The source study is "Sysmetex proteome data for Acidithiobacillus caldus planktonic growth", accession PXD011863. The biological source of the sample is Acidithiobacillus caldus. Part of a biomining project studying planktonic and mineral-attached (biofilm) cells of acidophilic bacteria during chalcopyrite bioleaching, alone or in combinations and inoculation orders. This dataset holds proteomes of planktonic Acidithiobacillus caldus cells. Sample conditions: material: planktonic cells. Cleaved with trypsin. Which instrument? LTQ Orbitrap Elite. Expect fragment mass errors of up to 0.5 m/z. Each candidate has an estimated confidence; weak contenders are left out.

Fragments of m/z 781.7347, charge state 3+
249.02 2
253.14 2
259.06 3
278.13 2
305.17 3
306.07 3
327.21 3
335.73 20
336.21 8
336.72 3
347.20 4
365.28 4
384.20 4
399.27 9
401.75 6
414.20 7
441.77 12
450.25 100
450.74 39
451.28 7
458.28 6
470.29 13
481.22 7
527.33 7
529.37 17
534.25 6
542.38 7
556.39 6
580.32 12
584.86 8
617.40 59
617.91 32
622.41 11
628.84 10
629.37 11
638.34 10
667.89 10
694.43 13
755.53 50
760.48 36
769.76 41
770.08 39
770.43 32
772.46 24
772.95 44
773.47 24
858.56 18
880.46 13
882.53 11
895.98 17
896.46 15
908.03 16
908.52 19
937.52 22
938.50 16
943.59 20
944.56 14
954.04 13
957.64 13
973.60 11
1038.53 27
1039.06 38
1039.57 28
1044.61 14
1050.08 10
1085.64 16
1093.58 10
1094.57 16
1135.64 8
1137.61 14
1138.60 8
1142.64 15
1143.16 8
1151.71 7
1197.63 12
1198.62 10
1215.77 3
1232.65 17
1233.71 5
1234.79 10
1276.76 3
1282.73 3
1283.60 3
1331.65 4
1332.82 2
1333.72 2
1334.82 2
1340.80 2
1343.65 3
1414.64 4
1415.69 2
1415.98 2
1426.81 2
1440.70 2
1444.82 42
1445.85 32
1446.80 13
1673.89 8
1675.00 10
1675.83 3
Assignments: 458.28 y4; 529.37 y5 +A; 755.53 y7 +PE; 943.59 y9 +GM; 1044.61 y10 +T; 1232.65 y12 +GM; 1331.65 y13 +V; 1444.82 y14 +I; 1673.89 y17 +GGD; 399.27 b3 +RIE; 335.73 b5 2+ +RD; 450.25 b8 2+ +GGD; 556.39 b10 2+ +IV; 584.86 b11 2+ +G; 908.03 b17 2+; 629.37 b18 3+ +A; 1426.81 y14-H2O; 882.53 b8-NH3; 1093.58 b10-H2O; 1151.71 b11-NH3; 1282.73 b12-NH3; 1440.70 b14-NH3; 944.56 y9 13C; 1233.71 y12 13C; 1332.82 y13 13C; 1445.85 y14 13C
Possible identities:
- RIERDGGDIVGMTGMPEAVLAR	99%
Mods: none | Formula: C97H167N31O32S2 | Theoretical neutral mass: 2342.1835 Da | Error: -0.5 ppm | Intensity explained: 31% | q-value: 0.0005 | Order taken from the database: R1-E3, R4-D5, G6-D8, G14-M15, P16-E17, V19-R22